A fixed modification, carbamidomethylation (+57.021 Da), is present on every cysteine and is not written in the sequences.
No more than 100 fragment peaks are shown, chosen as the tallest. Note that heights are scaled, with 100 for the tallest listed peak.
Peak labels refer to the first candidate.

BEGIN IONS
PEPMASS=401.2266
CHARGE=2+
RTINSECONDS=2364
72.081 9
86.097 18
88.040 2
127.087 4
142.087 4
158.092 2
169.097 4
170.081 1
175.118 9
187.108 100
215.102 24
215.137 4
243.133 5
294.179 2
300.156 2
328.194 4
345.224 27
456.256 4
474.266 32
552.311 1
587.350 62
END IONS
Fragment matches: 175.118 is y1, 345.224 is y3, 474.266 is y4, 587.350 is y5, 294.179 is y5(2+), 215.102 is b2, 158.092 is y1-17, 328.194 is y3-17, 456.256 is y4-18, 88.040 is a1, 187.108 is a2, 215.137 is int(LE-28), 243.133 is int(LE), 300.156 is int(LEG), 72.081 is Imm-V, 86.097 is Imm-L/I
Leading candidate: DVLEGLR
Probability: 98%
PTMs: none; Formula: C34H60N10O12; Matched intensity: 95%; Order taken from the database: D1-V2, G5-L6

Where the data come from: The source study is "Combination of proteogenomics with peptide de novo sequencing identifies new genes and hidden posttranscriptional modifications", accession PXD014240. The biological source of the sample is Sordaria macrospora. Conditions of this sample: strain: R19027 (wild type); genotype: wild type; genome: PRJNA391581; material: mycelium; time: 7 days; medium: BMM liquid medium; method: trypsin digestion, pH 8. The protease here was trypsin.